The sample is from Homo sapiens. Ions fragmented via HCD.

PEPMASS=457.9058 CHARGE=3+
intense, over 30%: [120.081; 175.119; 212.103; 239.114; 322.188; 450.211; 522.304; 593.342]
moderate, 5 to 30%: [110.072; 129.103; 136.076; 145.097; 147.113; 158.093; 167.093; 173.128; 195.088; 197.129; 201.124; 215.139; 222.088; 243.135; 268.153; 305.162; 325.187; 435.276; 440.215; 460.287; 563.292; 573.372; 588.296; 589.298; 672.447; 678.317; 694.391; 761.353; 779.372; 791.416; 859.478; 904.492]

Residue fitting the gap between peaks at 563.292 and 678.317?
The spacing of 115.025 matches aspartate (D), whose residue mass is 115.027.

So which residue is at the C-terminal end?
R, that is, arginine.

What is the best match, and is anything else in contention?
THPNIDTASLFR (99%)

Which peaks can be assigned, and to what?
522.304 is y_4 | 239.114 is b_2 | 175.119 is y_1 | 120.081 is imm(F) | 322.188 is y_2 | 593.342 is y_5 | 450.211 is b_4 | 212.103 is int(PN) | 694.391 is y_6 | 435.276 is y_3 | 440.215 is int(PNID) | 678.317 is b_6 | 563.292 is b_5 | 110.072 is imm(H) | 761.353 is b_7-H2O | 325.187 is int(PNI) | 305.162 is y_2-NH3 | 779.372 is b_7 | 173.128 is int(SL-CO) | 201.124 is int(SL) | 904.492 is y_8-H2O | 158.093 is y_1-NH3